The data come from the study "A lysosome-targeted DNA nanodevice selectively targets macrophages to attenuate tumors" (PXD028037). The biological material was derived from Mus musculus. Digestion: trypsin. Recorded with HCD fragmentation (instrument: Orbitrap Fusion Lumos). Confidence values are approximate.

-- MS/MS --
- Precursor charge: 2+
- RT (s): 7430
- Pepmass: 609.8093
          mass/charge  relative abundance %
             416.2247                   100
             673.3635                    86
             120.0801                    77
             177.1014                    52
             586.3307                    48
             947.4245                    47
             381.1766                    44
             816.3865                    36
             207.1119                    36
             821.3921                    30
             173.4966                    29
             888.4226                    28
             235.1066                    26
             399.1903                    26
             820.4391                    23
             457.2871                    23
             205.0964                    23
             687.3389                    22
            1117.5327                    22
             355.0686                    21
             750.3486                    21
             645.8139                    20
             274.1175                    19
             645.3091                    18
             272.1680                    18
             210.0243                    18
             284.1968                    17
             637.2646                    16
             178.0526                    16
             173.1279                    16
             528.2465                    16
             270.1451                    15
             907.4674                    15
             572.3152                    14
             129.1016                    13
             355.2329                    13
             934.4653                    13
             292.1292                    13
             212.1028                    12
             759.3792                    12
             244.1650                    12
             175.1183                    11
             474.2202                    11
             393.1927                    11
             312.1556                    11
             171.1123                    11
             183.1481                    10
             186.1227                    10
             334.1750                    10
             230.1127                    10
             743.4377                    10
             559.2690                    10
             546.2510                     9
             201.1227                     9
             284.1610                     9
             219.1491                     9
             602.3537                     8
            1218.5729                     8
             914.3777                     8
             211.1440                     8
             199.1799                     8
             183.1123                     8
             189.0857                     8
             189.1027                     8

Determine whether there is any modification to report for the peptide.
Yes. On the peptide: cyclisation to pyroglutamate on the N-terminus.

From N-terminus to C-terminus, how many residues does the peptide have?
Length: 12 residues.

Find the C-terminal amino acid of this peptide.
R, that is, arginine.

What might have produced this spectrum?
{"[-17.0265]-QSISFSGLPSGR": 0.99}

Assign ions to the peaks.
416.2247 y(4) | 673.3635 y(7) | 120.0801 imm F | 586.3307 y(6) | 381.1766 b(4)-18 | 399.1903 b(4) | 820.4391 y(8) | 274.1175 int FSG-18 | 528.2465 b(5)-18 | 907.4674 y(9) | 292.1292 int FSG | 175.1183 y(1) | 312.1556 b(3) | 546.2510 b(5) | 284.1610 a(3)

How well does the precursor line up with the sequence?
From the calculated m/z, 609.8093, an error of 0.0 ppm follows.